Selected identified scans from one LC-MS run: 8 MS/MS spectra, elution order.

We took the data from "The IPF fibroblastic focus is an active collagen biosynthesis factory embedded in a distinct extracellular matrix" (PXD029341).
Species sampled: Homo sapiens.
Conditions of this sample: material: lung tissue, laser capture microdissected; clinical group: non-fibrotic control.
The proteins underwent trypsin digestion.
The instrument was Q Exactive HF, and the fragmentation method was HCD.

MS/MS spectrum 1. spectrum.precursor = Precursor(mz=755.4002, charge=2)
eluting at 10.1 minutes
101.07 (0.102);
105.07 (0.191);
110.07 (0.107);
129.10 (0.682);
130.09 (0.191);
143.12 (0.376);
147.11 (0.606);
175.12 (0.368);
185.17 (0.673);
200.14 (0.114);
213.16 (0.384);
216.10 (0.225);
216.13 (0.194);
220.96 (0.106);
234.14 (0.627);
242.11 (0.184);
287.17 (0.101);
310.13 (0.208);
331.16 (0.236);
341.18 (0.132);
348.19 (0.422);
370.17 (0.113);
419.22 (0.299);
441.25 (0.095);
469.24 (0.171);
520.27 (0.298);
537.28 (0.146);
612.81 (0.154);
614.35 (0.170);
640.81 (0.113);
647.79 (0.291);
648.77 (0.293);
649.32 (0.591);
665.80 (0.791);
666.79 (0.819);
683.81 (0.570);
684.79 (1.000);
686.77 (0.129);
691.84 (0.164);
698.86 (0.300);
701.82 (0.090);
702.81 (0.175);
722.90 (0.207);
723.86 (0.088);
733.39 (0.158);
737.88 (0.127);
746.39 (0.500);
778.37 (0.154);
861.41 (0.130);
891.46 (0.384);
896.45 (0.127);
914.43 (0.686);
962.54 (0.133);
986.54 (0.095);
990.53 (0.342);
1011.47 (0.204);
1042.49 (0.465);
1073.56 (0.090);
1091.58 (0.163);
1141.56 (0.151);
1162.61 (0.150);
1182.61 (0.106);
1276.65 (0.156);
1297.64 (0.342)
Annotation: y1-H2O at 129.10 | a2 at 185.17 | y2 at 234.14 | y1 at 147.11 | y12^2 at 649.32 | prec-H2O^2 at 746.39 | y3 at 348.19 | b2 at 213.16 | b8 at 891.46 | b9 at 990.53 | y12 at 1297.64 | y13^2 at 698.86 | y4 at 419.22 | y5 at 520.27 | y3-NH3 at 331.16 | y9 at 1011.47 | y2-H2O at 216.13 | y1-NH3 at 130.09 | b6 at 614.35 | b10 at 1091.58 | y7 at 733.39 | b12 at 1276.65 | b11 at 1162.61 | b10-H2O^2 at 537.28 | a9 at 962.54 | y8 at 896.45 | internal GK(+14.02) at 200.14 | y12-NH3^2 at 640.81 | internal SGK(+14.02) at 287.17 | b10-H2O at 1073.56
Best match: IVSGK(+14.02)DYNVTANSK (85%) / something unlisted (15%)
Modifications: methylation on K5
Molecular formula: C65H108N18O23
Calculated monoisotopic mass: 1508.7835 Da
Bonds covered: 11 of 13
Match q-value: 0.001

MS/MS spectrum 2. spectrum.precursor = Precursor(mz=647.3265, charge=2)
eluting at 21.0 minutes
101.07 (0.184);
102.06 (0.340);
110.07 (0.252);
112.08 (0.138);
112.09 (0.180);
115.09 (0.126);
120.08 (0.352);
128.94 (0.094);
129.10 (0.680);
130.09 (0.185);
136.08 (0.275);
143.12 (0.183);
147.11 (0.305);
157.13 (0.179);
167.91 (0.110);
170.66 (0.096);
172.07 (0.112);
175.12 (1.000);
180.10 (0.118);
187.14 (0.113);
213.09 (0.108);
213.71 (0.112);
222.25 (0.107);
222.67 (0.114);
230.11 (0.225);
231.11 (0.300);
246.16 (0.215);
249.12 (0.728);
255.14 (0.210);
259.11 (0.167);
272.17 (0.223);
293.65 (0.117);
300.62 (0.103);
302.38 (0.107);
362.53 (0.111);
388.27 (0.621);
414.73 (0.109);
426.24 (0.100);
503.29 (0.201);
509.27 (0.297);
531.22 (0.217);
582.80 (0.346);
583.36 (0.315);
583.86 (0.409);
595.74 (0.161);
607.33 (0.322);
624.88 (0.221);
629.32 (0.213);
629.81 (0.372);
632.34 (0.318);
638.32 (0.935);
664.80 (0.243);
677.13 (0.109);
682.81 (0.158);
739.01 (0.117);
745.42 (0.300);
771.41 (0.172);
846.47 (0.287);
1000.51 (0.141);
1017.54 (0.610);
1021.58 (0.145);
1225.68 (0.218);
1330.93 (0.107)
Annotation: y1 at 175.12 | prec-H2O^2 at 638.32 | a2 at 249.12 | y3 at 388.27 | y9 at 1017.54 | F immonium at 120.08 | y10^2 at 582.80 | a1 at 102.06 | y5 at 632.34 | y6 at 745.42 | y9^2 at 509.27 | y7 at 846.47 | b5-H2O at 531.22 | y2 at 246.16 | y4 at 503.29 | R-NH3 immonium at 112.09 | b2-H2O at 259.11 | y9-NH3 at 1000.51 | internal GN at 172.07 | y7-H2O^2 at 414.73
Best match: EFGNTLEDK(+14.02)AR (90%)
Modifications: methylation on K9
Molecular formula: C55H88N16O20
Calculated monoisotopic mass: 1292.6361 Da
Bonds covered: 9 of 10
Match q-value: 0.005

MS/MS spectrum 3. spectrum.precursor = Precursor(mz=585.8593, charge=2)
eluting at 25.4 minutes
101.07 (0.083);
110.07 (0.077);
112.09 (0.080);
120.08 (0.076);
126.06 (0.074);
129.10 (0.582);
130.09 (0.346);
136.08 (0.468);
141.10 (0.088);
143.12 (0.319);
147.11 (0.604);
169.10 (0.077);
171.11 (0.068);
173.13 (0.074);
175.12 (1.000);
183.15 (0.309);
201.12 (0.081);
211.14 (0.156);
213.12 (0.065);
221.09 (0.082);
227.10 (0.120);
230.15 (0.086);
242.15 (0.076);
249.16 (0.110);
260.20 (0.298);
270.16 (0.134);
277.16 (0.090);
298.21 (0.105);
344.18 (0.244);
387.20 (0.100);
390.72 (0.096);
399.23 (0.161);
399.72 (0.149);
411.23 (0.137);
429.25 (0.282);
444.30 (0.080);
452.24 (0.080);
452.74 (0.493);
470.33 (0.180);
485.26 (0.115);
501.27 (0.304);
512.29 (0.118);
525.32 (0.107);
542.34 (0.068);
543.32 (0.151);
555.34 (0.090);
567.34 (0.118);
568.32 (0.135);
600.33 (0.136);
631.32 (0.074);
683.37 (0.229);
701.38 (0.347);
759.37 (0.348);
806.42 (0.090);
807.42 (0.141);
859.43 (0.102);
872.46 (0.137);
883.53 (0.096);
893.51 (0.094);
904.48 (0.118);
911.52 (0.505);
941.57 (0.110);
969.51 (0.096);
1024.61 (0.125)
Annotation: y1 at 147.11 | y1-H2O at 129.10 | b8 at 911.52 | b6 at 701.38 | y1-NH3 at 130.09 | y2 at 260.20 | b6-H2O at 683.37 | y4 at 470.33 | b7^2 at 399.72 | b5 at 600.33 | b9 at 1024.61 | y8 at 941.57 | b7-H2O^2 at 390.72 | a8 at 883.53 | b8-H2O at 893.51 | b2 at 230.15 | Q immonium at 101.07 | y9^2 at 542.34 | b2-NH3 at 213.12
Best match: SK(+14.02)EQLTPLIK (90%)
Modifications: methylation on K2
Molecular formula: C53H95N13O16
Calculated monoisotopic mass: 1169.7020 Da
Bonds covered: 7 of 9
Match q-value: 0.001

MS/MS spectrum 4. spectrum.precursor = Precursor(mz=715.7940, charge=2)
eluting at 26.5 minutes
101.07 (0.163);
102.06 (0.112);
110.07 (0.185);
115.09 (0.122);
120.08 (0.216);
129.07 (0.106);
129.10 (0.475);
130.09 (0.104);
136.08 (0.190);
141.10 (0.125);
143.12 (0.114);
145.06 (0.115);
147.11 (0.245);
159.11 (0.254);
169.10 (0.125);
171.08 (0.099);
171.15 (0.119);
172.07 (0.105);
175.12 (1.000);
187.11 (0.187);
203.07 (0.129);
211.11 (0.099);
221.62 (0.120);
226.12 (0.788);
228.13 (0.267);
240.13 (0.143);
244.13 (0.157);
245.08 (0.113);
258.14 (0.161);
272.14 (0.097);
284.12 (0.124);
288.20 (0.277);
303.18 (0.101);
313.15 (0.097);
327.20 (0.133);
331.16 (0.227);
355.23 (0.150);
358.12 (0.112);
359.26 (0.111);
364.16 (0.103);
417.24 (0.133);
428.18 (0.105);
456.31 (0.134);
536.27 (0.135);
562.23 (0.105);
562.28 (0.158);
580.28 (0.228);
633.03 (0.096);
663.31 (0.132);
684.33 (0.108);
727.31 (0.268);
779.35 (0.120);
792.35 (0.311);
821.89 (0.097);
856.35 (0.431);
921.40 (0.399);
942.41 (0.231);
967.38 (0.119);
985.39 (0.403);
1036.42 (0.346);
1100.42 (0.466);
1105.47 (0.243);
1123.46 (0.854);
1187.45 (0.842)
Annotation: y1 at 175.12 | y9-CH4SO at 1123.46 | y9 at 1187.45 | b3-H2O at 226.12 | y8 at 1100.42 | y6 at 856.35 | y7 at 985.39 | y7-CH4SO at 921.40 | y8-CH4SO at 1036.42 | y6-CH4SO at 792.35 | y2 at 288.20 | y5 at 727.31 | internal SV-CO at 159.11 | y4 at 580.28 | b4 at 331.16 | internal SV at 187.11 | b3 at 244.13 | y3 at 417.24 | y5-CH4SO at 663.31 | internal SD at 203.07 | internal SV-H2O at 169.10 | y7-H2O at 967.38 | b2 at 145.06 | internal DE at 245.08 | E immonium at 102.06 | b5-H2O at 428.18 | b4-H2O at 313.15
Best match: GSVSDEEM(+15.99)M(+31.99)ELR (90%)
Modifications: oxidation on M8 and dioxidation on M9
Molecular formula: C54H91N15O26S2
Calculated monoisotopic mass: 1429.5701 Da
Bonds covered: 10 of 11
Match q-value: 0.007

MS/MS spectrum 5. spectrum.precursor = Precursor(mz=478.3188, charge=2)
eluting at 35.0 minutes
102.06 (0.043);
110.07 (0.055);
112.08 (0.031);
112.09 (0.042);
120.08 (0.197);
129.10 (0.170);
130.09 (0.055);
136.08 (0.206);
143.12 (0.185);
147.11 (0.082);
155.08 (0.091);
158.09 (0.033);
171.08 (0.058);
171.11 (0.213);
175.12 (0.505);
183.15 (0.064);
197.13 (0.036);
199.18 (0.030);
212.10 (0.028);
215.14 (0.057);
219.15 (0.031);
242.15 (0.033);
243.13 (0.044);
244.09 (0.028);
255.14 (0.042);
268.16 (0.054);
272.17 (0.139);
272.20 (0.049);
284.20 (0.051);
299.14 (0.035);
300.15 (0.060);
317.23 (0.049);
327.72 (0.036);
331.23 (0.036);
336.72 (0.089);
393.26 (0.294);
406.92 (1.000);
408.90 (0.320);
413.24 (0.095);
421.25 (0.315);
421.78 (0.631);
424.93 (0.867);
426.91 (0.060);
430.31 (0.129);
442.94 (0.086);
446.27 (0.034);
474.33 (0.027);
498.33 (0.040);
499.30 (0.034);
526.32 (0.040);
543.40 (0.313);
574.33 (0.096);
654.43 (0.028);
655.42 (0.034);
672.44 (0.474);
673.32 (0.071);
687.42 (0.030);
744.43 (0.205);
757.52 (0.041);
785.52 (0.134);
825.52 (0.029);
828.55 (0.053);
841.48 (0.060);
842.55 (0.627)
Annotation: y7^2 at 421.78 | y7 at 842.55 | y1 at 175.12 | y5 at 672.44 | y4 at 543.40 | y6^2 at 393.26 | b2 at 171.11 | a2 at 143.12 | y6 at 785.52 | y3 at 430.31 | b4 at 413.24 | y5^2 at 336.72 | internal GIE at 300.15 | internal IE-CO at 215.14 | b3 at 284.20 | y2 at 317.23 | y4^2 at 272.20 | internal IE at 243.13 | E immonium at 102.06 | R-NH3 immonium at 112.09 | a5 at 498.33 | b5 at 526.32 | y5-H2O^2 at 327.72 | y5-NH3 at 655.42 | y1-NH3 at 158.09 | y7-NH3 at 825.52 | y5-H2O at 654.43
Best match: IGIEIIK(+14.02)R (90%)
Modifications: methylation on K7
Molecular formula: C44H82N12O11
Calculated monoisotopic mass: 954.6226 Da
Bonds covered: 7 of 7
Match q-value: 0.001

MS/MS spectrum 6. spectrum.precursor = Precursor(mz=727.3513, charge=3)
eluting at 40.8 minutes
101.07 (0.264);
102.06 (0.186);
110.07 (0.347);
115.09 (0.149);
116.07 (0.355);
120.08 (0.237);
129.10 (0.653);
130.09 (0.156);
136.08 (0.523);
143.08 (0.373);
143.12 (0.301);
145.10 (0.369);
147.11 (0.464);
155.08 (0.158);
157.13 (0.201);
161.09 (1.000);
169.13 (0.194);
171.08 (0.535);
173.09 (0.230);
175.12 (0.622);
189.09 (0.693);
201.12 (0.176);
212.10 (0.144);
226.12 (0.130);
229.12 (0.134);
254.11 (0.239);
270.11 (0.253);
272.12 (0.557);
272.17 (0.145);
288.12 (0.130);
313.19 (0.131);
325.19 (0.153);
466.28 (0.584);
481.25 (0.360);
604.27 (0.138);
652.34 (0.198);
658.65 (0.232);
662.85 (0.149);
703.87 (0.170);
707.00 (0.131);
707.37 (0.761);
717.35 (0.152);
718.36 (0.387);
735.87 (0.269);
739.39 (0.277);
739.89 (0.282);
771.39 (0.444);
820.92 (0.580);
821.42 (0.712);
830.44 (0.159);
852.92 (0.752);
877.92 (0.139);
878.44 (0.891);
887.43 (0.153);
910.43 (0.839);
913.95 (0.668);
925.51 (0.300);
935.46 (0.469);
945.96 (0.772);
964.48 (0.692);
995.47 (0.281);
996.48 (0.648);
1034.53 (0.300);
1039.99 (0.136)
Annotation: a2 at 161.09 | y7 at 878.44 | y15^2 at 910.43 | y16^2 at 945.96 | y14^2 at 852.92 | y14-CH4SO^2 13C at 821.42 | b2 at 189.09 | y17-CH4SO^2 at 964.48 | y16-CH4SO^2 at 913.95 | y17^2 at 996.48 | y1 at 175.12 | y3 at 466.28 | y14-CH4SO^2 at 820.92 | b3-H2O at 272.12 | b2-H2O at 171.08 | Y immonium at 136.08 | y8 at 935.46 | y13^2 at 771.39 | internal TA-CO at 145.10 | y9 at 1034.53 | y13-CH4SO^2 13C at 739.89 | y13-CH4SO^2 at 739.39 | y12^2 at 735.87 | internal TAD-H2O at 270.11 | F immonium at 120.08 | internal TA at 173.09 | y5 at 652.34 | E immonium at 102.06 | y12-CH4SO^2 at 703.87 | internal GP at 155.08 | y18^2 at 1039.99 | internal TAD at 288.12
Best match: TSTADYAM(+15.99)FK(+14.02)VGPEADKYR (90%)
Modifications: oxidation on M8 and methylation on K10
Molecular formula: C96H146N24O32S
Calculated monoisotopic mass: 2179.0256 Da
Bonds covered: 13 of 18
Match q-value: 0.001

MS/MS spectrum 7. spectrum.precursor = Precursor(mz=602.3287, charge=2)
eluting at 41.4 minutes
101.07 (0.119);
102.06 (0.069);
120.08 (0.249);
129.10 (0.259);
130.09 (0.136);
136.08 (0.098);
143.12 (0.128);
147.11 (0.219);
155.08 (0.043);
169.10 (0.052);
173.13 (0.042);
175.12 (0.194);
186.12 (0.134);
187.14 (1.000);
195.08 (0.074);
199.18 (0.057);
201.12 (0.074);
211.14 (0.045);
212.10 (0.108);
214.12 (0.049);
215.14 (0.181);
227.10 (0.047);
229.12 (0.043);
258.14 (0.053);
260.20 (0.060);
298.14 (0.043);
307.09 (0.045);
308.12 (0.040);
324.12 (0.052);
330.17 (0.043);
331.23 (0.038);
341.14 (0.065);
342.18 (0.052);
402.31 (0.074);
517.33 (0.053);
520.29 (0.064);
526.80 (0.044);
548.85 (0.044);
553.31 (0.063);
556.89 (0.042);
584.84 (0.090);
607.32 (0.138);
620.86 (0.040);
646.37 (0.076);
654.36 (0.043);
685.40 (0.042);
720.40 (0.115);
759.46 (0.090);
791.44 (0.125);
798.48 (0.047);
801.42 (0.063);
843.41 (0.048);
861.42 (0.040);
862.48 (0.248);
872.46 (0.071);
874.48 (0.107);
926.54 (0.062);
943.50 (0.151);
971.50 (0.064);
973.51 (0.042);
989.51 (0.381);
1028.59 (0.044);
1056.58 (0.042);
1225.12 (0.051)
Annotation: a2 at 187.14 | y8 at 989.51 | y1-H2O at 129.10 | y1 at 147.11 | b2 at 215.14 | y1-NH3 at 130.09 | y7 at 874.48 | y6 at 759.46 | y5 at 646.37 | y3 at 402.31 | E immonium at 102.06 | y8-H2O at 971.50 | y2 at 260.20 | y4 at 517.33 | b3 at 330.17
Best match: TIDDLEDK(+14.02)LK (90%)
Modifications: methylation on K8
Molecular formula: C52H90N12O20
Calculated monoisotopic mass: 1202.6394 Da
Bonds covered: 8 of 9
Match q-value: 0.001

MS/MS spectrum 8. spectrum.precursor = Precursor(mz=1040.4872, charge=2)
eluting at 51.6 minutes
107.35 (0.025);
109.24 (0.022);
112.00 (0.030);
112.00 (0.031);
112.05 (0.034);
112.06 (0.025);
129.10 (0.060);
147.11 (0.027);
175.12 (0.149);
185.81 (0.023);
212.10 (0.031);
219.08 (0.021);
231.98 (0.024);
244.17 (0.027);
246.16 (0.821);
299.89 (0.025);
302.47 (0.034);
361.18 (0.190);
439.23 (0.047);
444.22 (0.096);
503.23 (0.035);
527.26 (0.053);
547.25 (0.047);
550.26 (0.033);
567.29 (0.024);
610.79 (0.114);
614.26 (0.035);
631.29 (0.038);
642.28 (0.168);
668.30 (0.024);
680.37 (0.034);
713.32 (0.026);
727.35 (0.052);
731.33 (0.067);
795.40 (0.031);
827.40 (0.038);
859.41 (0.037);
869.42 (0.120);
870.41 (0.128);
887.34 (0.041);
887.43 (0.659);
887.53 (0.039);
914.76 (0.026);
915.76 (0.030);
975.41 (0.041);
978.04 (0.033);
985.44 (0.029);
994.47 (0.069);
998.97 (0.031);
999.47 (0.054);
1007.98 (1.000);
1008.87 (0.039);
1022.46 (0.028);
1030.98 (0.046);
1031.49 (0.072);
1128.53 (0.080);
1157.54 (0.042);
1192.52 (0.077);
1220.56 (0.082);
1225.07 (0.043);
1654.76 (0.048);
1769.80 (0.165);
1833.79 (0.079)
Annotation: prec-CH4SO^2 at 1007.98 | y2 at 246.16 | y8 at 887.43 | y3 at 361.18 | internal PSRADD at 642.28 | b17-CH4SO at 1769.80 | y1 at 175.12 | y8-NH3 at 870.41 | y8-H2O at 869.42 | y11^2 at 610.79 | y11 at 1220.56 | b11-CH4SO at 1128.53 | b17 at 1833.79 | b11 at 1192.52 | prec-H2O^2 13C at 1031.49 | internal PSRAD at 527.26 | b7-NH3 at 727.35 | b5-CH4SO at 439.23 | y5 at 547.25 | prec-H2O^2 at 1030.98 | b6 at 631.29 | b8 at 859.41 | b6-NH3 at 614.26 | b5 at 503.23 | b7-CH4SO at 680.37 | b8-CH4SO at 795.40 | b3-CH4SO at 212.10 | y9-NH3 at 985.44 | b6-CH4SO at 567.29 | y12^2 at 668.30 | b2 at 219.08
Best match: AM(+15.99)GNLQIDFADPSRADDAR picked at isotope +1 (99%)
Modifications: oxidation on M2
Molecular formula: C85H135N27O32S
Calculated monoisotopic mass: 2077.9487 Da
Bonds covered: 10 of 18
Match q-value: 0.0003